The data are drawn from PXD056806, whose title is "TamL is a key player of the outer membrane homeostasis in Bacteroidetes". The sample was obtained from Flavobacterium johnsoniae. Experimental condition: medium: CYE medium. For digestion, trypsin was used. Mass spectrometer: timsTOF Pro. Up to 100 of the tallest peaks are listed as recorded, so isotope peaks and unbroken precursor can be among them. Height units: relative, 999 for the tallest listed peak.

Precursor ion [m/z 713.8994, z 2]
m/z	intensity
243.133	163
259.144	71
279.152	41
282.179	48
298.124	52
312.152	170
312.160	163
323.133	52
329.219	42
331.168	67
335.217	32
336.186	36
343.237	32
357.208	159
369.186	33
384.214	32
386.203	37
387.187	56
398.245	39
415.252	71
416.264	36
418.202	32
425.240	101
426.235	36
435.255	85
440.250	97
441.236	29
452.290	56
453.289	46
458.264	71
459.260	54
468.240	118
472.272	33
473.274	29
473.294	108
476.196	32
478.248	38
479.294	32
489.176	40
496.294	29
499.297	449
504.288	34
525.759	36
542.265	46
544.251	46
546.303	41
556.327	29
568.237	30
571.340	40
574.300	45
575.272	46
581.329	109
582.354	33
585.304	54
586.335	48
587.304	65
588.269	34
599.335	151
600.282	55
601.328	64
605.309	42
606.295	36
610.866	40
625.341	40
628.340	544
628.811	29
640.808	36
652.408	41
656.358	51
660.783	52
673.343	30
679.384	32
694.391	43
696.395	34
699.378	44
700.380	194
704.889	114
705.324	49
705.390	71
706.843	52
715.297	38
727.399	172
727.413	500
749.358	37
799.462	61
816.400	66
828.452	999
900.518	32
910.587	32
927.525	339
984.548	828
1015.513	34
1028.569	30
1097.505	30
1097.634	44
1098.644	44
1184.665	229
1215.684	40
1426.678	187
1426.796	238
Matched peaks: 243.133: b2 | 312.152: b3-H2O | 387.187: int ESLG | 425.240: b4-H2O | 499.297: y4 | 571.340: a6 | 581.329: b6-H2O | 599.335: b6 | 628.340: y5 | 700.380: b7 | 704.889: p-H2O++ | 705.390: p-H2O++ isotope | 727.413: y6 | 799.462: b8 | 828.452: y7 | 927.525: y8 | 984.548: y9 | 1097.634: y10 | 1098.644: y10 isotope | 1184.665: y11 | 1426.796: p
Candidate: IESLGVTVEPNLR
Est. probability: 99%
Modifications: none; Calculated mass: 1425.7827 Da; Precursor mass error: +1.1 ppm; From protein: Aspartate carbamoyltransferase catalytic subunit (pyrB, A5FB79); Organism: Flavobacterium johnsoniae; Observed mass: 1425.784 Da; Order taken from the database: I1-E2, P10-R13